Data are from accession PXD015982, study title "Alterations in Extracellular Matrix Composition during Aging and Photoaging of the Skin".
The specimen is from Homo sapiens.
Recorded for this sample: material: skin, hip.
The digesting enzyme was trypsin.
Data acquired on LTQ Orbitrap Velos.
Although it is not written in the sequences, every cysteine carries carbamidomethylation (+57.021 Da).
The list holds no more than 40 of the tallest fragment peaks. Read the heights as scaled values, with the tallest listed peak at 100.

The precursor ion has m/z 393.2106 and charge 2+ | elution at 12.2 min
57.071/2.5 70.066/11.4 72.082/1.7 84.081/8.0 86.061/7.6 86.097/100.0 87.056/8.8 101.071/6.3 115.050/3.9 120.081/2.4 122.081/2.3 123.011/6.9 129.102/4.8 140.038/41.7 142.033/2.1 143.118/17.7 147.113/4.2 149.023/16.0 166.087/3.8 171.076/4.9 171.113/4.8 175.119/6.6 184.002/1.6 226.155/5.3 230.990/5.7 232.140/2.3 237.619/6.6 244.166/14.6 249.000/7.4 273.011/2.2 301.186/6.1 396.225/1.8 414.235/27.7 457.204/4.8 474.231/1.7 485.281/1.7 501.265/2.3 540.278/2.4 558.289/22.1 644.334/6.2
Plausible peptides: {"GGLGSP[Oxidation]GPK": "90%"}
Elemental formula: C33H56N10O12; Precursor mass error: -1.6 ppm; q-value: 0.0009; Protein match: Collagen alpha-1(III) chain (COL3A1, P02461); Residues: 732-740; Neutral mass: 784.407 Da
Ion assignments: immonium P = 70.066, immonium K-NH3 = 84.081, immonium L/I = 86.097, a2 = 87.056, b2 = 115.050, y1-H2O = 129.102, GL-CO internal = 143.118, y1 = 147.113, P[Oxidation]G internal = 171.076, GL internal = 171.113, y2-H2O = 226.155, y2 = 244.166, y3 = 301.186, y4-H2O = 396.225, y4 = 414.235, y5 = 501.265, y6-H2O = 540.278, y6 = 558.289